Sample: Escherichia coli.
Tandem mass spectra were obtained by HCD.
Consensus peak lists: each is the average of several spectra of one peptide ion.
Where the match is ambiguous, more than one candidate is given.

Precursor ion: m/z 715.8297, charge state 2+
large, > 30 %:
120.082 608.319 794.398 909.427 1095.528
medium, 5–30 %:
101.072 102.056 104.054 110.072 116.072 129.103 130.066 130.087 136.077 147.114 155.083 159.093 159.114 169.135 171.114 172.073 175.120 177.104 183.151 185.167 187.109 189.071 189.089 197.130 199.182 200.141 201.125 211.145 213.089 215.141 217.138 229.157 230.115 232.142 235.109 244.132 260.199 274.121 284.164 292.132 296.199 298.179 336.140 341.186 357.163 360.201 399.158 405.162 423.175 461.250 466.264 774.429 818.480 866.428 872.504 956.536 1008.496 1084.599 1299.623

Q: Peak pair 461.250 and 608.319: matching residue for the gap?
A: Delta = 147.069; match: phenylalanine (F) (residue mass 147.068).

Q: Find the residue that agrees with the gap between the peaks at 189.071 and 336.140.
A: That is a gap of 147.069, so it matches phenylalanine (F) (residue mass 147.068).

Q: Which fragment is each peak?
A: 175.12 y1+; 232.14 y2+; 360.20 y3+; 461.25 y4+; 608.32 y5+; 794.40 y6+; 909.43 y7+; 1008.50 y8+; 1095.53 y9+; 1299.62 y11+; 189.07 b2+; 336.14 b3+; 423.18 b4+; 405.16 b4-H2O+; 159.11 internal SV-CO; 187.11 internal SV; 230.12 internal TQ; 235.11 internal FS; 274.12 internal GFS-H2O; 292.13 internal GFS; 101.07 Q immonium; 104.05 M immonium; 120.08 F immonium; 159.09 W immonium

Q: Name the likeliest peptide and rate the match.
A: MGFSVDWFTQGR, 99%

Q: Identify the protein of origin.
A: Transcriptional regulatory protein QseB (qseB, P52076), residues 23 to 34.

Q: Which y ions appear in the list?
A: y1, y2, y3, y4, y5, y6, y7, y8, y9 and y11.